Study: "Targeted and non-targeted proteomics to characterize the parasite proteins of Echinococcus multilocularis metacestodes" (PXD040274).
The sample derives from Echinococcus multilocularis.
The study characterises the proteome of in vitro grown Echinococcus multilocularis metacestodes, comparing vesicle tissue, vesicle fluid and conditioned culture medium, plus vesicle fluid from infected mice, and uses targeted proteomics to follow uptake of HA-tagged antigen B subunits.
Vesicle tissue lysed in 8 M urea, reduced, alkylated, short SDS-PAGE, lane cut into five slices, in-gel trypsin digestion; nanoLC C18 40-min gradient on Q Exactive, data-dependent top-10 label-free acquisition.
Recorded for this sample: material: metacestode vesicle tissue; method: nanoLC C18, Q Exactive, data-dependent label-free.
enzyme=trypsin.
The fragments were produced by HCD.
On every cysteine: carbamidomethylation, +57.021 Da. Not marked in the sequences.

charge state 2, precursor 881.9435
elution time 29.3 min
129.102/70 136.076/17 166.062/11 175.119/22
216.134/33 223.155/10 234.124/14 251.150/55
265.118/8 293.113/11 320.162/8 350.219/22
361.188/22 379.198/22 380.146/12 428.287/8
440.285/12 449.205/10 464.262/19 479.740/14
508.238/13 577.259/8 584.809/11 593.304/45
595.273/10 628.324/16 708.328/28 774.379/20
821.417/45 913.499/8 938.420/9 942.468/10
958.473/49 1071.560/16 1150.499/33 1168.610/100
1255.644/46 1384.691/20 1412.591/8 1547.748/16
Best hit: SKYESPLHLDEAAFR (near certain, 99%)
Mods: none
Elemental formula: C79H119N21O25
Error: +2.2 ppm
Matched intensity: 77%
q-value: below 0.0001
Protein match: Transaldolase (EmuJ_000092800, A0A087VYA8)
Protein positions: 275-289
Measured neutral mass: 1761.872 Da
Order taken from the database: S1-K2, A12-F14
What each peak is: 136.076 = imm(Y), 175.119 = y1, 216.134 = b2, 223.155 = LH-28 internal, 251.150 = LH internal, 265.118 = YE-28 internal, 293.113 = YE internal, 361.188 = b3-18, 379.198 = b3, 380.146 = YES internal, 464.262 = y4, 479.740 = y8^2+, 508.238 = b4, 577.259 = b5-18, 584.809 = y10^2+, 593.304 = y5, 595.273 = b5, 628.324 = y11^2+, 708.328 = y6, 774.379 = y13^2+, 821.417 = y7, 942.468 = b8, 958.473 = y8, 1071.560 = y9, 1168.610 = y10, 1255.644 = y11, 1384.691 = y12, 1547.748 = y13